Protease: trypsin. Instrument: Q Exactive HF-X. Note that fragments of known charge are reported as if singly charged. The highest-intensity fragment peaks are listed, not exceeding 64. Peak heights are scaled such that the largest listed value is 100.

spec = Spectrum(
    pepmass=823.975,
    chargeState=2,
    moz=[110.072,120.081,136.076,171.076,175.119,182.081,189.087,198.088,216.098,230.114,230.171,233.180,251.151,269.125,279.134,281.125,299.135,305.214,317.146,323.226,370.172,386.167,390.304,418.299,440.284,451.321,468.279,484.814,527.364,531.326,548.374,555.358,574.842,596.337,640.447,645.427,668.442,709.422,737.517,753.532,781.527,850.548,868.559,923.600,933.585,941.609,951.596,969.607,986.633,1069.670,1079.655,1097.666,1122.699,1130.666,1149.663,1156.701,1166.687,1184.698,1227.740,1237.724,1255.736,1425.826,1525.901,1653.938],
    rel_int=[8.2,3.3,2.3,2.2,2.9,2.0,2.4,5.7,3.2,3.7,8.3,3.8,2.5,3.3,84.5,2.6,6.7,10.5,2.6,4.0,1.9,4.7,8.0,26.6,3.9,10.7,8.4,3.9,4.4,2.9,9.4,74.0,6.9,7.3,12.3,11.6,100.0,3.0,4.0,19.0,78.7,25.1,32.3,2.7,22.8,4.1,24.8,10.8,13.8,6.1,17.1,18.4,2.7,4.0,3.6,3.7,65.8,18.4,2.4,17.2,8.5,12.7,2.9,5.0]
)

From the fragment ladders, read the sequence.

The precursor at m/z 823.975 with charge 2+ has a neutral mass of 1645.935 Da.

b ions: N-terminus first, starting mass one proton (1.007):
b1 418.299: +417.292 = L/I with the terminal +304.21
b2 555.358: +137.059 = H
b3 668.442: +113.084 = L/I
b4 781.527: +113.085 = L/I
b5 868.559: +87.032 = S
b6 969.607: +101.048 = T
b7 1097.666: +128.059 = Q
b8 1184.698: +87.032 = S
b9 1255.736: +71.038 = A
What is left from the last b ion to MH+ less water: 373.20 = a gap of unknown composition

These singly charged ions give only part of the sequence: (+304.21)-LHLLSTQSA<gap 373.20>. Leu and Ile weigh the same, so both are written L.

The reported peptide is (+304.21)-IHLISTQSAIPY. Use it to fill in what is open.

Gap 373.20 -> IPY (373.200)
The peptide's calculated mass is 1645.936 Da.

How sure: near certain, 99%
Fragment matches: 110.072 [H immonium] | 136.076 [Y immonium] | 171.076 [internal ST-H2O] | 182.081 [y1] | 189.087 [internal ST] | 198.088 [internal QS-H2O] | 216.098 [internal QS] | 230.114 [internal TQ] | 251.151 [internal HL] | 279.134 [y2] | 299.135 [internal STQ-H2O] | 305.214 [whole tag] | 317.146 [internal STQ] | 390.304 [a1] | 418.299 [b1] | 527.364 [a2] | 555.358 [b2] | 640.447 [a3] | 668.442 [b3] | 753.532 [a4] | 781.527 [b4] | 850.548 [b5-H2O] | 868.559 [b5] | 941.609 [a6] | 951.596 [b6-H2O] | 969.607 [b6] | 1069.670 [a7] | 1079.655 [b7-H2O] | 1097.666 [b7] | 1156.701 [a8] | 1166.687 [b8-H2O] | 1184.698 [b8] | 1227.740 [a9] | 1237.724 [b9-H2O] | 1255.736 [b9]